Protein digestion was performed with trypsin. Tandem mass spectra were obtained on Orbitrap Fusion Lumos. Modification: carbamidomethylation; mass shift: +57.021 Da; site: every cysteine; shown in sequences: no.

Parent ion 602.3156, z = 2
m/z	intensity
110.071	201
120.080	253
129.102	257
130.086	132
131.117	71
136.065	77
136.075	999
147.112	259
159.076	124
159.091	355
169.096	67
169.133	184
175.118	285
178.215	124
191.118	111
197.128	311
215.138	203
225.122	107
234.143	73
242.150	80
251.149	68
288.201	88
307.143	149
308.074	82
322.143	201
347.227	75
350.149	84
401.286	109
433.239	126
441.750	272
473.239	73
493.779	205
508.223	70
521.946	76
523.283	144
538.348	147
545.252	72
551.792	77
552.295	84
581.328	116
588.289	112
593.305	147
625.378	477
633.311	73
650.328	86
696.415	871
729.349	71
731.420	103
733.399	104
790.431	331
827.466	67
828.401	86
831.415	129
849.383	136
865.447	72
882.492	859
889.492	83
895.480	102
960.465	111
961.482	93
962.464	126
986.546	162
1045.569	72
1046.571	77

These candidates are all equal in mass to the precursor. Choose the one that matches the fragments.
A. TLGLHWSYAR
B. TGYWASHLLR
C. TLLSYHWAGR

Candidate B.

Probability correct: 0.99
Peaks accounted for:
110.071	imm(H)
136.075	imm(Y)
159.076	b2
159.091	imm(W)
175.118	y1
251.149	internal-HL
288.201	y2
322.143	b3
350.149	internal-YW
401.286	y3
433.239	y7-NH3++
441.750	y7++
508.223	b4
523.283	y8++
538.348	y4
551.792	y9++
552.295	y9++ isotope
593.305	parent-H2O++
625.378	y5
696.415	y6
882.492	y7